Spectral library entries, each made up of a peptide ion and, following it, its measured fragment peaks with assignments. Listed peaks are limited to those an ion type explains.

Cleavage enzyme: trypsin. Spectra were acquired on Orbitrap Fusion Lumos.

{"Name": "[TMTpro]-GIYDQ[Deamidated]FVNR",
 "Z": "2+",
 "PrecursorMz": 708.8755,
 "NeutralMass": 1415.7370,
 "msms": [[175.119, 24, "y1"], [272.135, 19, "y2-NH3"], [289.161, 3, "y2"], [305.213, 8, "tag ion"], [362.236, 11, "b1"], [371.203, 5, "y3-NH3"], [388.229, 7, "y3"], [392.142, 3, "int. DQ[Deamidated]F"], [408.140, 4, "int. YDQ[Deamidated]"], [447.322, 4, "a2"], [475.321, 18, "b2"], [518.271, 3, "y4-NH3"], [535.298, 32, "y4"], [638.382, 9, "b3"], [647.315, 8, "y5-NH3"], [664.340, 100, "y5"], [699.871, 3, "precursor-H2O++"], [700.362, 7, "precursor-NH3++"], [753.407, 36, "b4"], [779.367, 7, "y6"], [854.454, 5, "a5"], [882.451, 42, "b5"], [942.431, 7, "y7"], [1001.527, 8, "a6"], [1029.521, 25, "b6"], [1055.513, 5, "y8"], [1128.586, 7, "b7"]]}
Match confidence: very strong, 99%

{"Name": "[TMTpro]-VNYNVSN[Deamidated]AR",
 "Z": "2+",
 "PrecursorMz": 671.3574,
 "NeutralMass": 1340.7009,
 "msms": [[229.128, 6, "y2-NH3"], [246.156, 100, "y2"], [305.214, 9, "tag ion"], [361.182, 2, "y3"], [376.286, 9, "a1"], [392.154, 4, "int. NYN"], [404.282, 20, "b1"], [431.186, 4, "y4-NH3"], [491.223, 2, "int. NYNV"], [518.326, 13, "b2"], [547.285, 3, "y5"], [661.325, 4, "y6"], [662.844, 10, "precursor-NH3++"], [681.389, 8, "b3"], [767.435, 3, "a4"], [795.431, 19, "b4"], [824.388, 4, "y7"], [866.502, 3, "a5"], [894.493, 6, "b5"], [921.404, 3, "y8-NH3"], [938.431, 17, "y8"], [981.524, 4, "b6"], [1079.525, 2, "b7-NH3"], [1096.558, 25, "b7"]]}
Match confidence: very strong, 99%

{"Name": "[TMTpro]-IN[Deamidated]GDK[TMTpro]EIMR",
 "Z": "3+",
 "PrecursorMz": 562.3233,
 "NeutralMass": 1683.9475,
 "msms": [[175.119, 51, "y1"], [289.133, 14, "y2-NH3"], [305.213, 38, "tag ion"], [418.300, 31, "b1"], [419.243, 25, "y3"], [490.797, 41, "y5++"], [533.324, 34, "b2"], [569.343, 23, "b5++"], [576.821, 100, "y7++"], [633.863, 65, "b6++"], [634.338, 26, "y8++"], [690.405, 17, "b7++"], [705.372, 31, "b4"], [1267.653, 12, "y8"]]}
Match confidence: very strong, 99%

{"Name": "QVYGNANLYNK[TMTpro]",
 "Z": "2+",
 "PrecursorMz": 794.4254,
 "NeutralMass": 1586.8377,
 "msms": [[136.076, 29, "imm. Y"], [200.139, 45, "a2"], [210.123, 7, "b2-H2O"], [228.134, 22, "b2"], [243.109, 5, "int. GNA"], [305.214, 13, "tag ion"], [335.135, 26, "int. YGN"], [373.187, 8, "b3-H2O"], [374.171, 11, "b3-NH3"], [391.198, 12, "b3"], [406.172, 9, "int. YGNA"], [430.209, 5, "b4-H2O"], [431.192, 7, "b4-NH3"], [451.321, 47, "y1"], [544.252, 7, "b5-H2O"], [545.236, 9, "b5-NH3"], [548.334, 9, "y2-NH3"], [565.364, 77, "y2"], [615.290, 7, "b6-H2O"], [616.272, 35, "b6-NH3"], [633.301, 8, "b6"], [711.402, 8, "y3-NH3"], [728.427, 100, "y3"], [729.332, 5, "b7-H2O"], [730.317, 5, "b7-NH3"], [785.422, 15, "precursor-H2O++"], [841.511, 33, "y4"], [842.417, 4, "b8-H2O"], [843.399, 7, "b8-NH3"], [938.526, 6, "y5-NH3"], [955.554, 32, "y5"], [1026.593, 16, "y6"], [1140.636, 5, "y7"], [1180.631, 5, "y8-NH3"], [1197.656, 14, "y8"], [1343.682, 4, "y9-NH3"], [1360.724, 12, "y9"]]}
Match confidence: very strong, 99%

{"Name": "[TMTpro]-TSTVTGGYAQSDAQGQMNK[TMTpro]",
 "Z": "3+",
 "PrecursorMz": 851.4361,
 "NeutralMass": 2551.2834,
 "msms": [[136.076, 39, "imm. Y"], [200.103, 13, "int. AQ"], [216.098, 8, "int. QS"], [235.108, 4, "int. YA"], [278.113, 5, "int. GGY"], [305.214, 11, "tag ion"], [349.150, 5, "int. GGYA"], [402.161, 14, "int. AQSD"], [406.262, 10, "b1"], [451.320, 50, "y1"], [493.294, 6, "b2"], [548.335, 8, "y2-NH3"], [565.362, 73, "y2"], [576.332, 10, "b3-H2O"], [594.341, 29, "b3"], [665.416, 7, "a4"], [675.398, 8, "b4-H2O"], [693.410, 64, "b4"], [696.402, 65, "y3"], [697.340, 4, "y10-NH3++"], [776.451, 5, "b5-H2O"], [794.458, 35, "b5"], [807.438, 9, "y4-NH3"], [824.461, 12, "y4"], [864.461, 17, "y5-NH3"], [881.482, 69, "y5"], [908.500, 100, "b7"], [992.519, 12, "y6-NH3"], [1009.542, 11, "y6"], [1043.565, 17, "a8"], [1071.562, 49, "b8"], [1080.580, 10, "y7"], [1142.601, 39, "b9"], [1195.602, 6, "y8"], [1265.612, 5, "y9-NH3"], [1270.662, 15, "b10"], [1282.642, 10, "y9"], [1472.711, 10, "b12"], [1543.753, 5, "b13"], [1544.754, 6, "b13 iso1"]]}
Match confidence: very strong, 99%